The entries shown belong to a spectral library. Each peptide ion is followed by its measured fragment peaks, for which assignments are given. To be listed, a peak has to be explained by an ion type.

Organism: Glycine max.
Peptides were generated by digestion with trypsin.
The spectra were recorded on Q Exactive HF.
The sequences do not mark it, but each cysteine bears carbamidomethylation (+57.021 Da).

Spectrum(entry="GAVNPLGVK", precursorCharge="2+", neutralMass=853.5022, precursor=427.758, peak_list=[(70.07,0.083,"P immonium"),(72.08,1.000,"V immonium"),(84.08,0.035,"K-NH3 immonium"),(86.10,0.061,"L/I immonium"),(101.07,0.259,"a2"),(129.07,0.125,"b2"),(129.10,0.070,"y1-H2O"),(130.09,0.040,"y1-NH3"),(143.12,0.073,"AV-CO internal"),(147.11,0.081,"y1"),(171.11,0.022,"AV internal"),(183.15,0.034,"PL-CO internal"),(186.12,0.026,"VN-CO internal"),(211.14,0.032,"PL internal"),(212.10,0.016,"NP internal"),(214.12,0.129,"VN internal"),(228.13,0.067,"b3"),(246.18,0.024,"y2"),(257.17,0.031,"y5²⁺"),(268.16,0.076,"PLG internal"),(303.20,0.140,"y3"),(325.19,0.028,"NPL internal"),(367.23,0.051,"PLGV internal"),(382.21,0.038,"AVNP internal"),(416.29,0.045,"y4"),(513.34,0.344,"y5"),(610.36,0.022,"y6-NH3"),(627.38,0.139,"y6"),(726.45,0.037,"y7")])
Certainty: 0.99

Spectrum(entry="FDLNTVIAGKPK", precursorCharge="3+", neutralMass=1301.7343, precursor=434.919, peak_list=[(120.08,1.000,"F immonium"),(129.10,0.716,"y1-H2O"),(130.09,0.055,"y1-NH3"),(147.11,0.162,"y1"),(226.15,0.124,"y2-H2O"),(235.11,0.079,"a2"),(244.17,0.528,"y2"),(257.16,0.132,"AGK internal"),(263.10,0.147,"b2"),(311.17,0.067,"LNT-H2O internal"),(329.18,0.063,"LNT internal"),(343.16,0.030,"DLN internal"),(370.24,0.069,"IAGK internal"),(372.26,0.038,"y3"),(376.18,0.046,"b3"),(490.23,0.044,"b4"),(500.32,0.399,"y5"),(573.26,0.091,"b5-H2O"),(591.28,0.098,"b5"),(613.40,0.322,"y6"),(672.33,0.036,"b6-H2O"),(712.47,0.034,"y7"),(813.51,0.029,"y8")])
Certainty: 0.99

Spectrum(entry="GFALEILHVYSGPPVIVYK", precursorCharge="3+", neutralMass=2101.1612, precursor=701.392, peak_list=[(147.11,0.134,"y1"),(157.13,0.123,"AL-CO internal"),(177.10,1.000,"a2"),(185.13,0.095,"AL internal"),(197.13,0.065,"PV internal"),(205.10,0.583,"b2"),(209.14,0.059,"HV-CO internal"),(215.14,0.082,"LE-CO internal"),(237.13,0.078,"HV internal"),(243.13,0.118,"LE internal"),(251.15,0.093,"LH internal"),(276.13,0.334,"b3"),(294.18,0.068,"PPV internal"),(310.18,0.228,"y2"),(310.21,0.041,"PVI internal"),(314.17,0.088,"ALE internal"),(350.22,0.027,"LHV internal"),(356.22,0.027,"LEI internal"),(364.23,0.066,"ILH internal"),(407.27,0.053,"PPVI internal"),(409.24,0.126,"y3"),(427.26,0.075,"ALEI internal"),(493.28,0.078,"EILH internal"),(522.33,0.068,"y4"),(679.88,0.047,"y12²⁺"),(718.45,0.066,"y6"),(815.50,0.120,"y7"),(872.52,0.098,"y8"),(881.48,0.024,"b8"),(959.55,0.109,"y9"),(1122.62,0.173,"y10"),(1221.70,0.109,"y11"),(1358.75,0.073,"y12")])
Certainty: 0.99